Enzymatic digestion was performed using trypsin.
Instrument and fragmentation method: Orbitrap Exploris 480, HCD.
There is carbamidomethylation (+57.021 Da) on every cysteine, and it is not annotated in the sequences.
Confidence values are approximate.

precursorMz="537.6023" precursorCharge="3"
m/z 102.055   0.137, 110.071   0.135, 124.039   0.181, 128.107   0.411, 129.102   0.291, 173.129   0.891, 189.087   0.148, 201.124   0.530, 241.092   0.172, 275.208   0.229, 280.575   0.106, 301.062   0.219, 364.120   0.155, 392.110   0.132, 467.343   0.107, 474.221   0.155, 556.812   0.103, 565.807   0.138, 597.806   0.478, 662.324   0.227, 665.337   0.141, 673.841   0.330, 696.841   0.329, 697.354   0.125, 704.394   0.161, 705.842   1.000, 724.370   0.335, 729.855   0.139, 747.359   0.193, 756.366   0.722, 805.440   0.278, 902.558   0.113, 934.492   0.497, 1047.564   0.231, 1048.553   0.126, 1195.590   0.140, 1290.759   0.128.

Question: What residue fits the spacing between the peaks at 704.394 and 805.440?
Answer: The spacing comes out at 101.046. That corresponds to threonine (T), residue mass 101.048.

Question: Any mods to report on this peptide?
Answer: Reportable modification: yes; oxidation on M5.

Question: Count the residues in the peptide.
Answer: 14 residues long.

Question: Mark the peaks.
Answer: y12^2 705.842, a2 173.129, y13^2 756.366, b2 201.124, y8 934.492, y10^2 597.806, y13-64^2 724.370, y12-64^2 673.841, y12-18^2 696.841, y1-18 129.102, y7 805.440, y9 1047.564, y2 275.208, y11^2 662.324, y13-18^2 747.359, y6 704.394, SEM[+15.9949] internal 364.120, TS internal 189.087, y10-64^2 565.807, E immonium 102.055

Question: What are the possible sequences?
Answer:
1. VTSEM[+15.9949]IETEDGKKK (confidence 99%)

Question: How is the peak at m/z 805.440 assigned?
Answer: m/z 805.440 is due to y7, that is, the last 7 residues (TEDGKKK), charge 1+.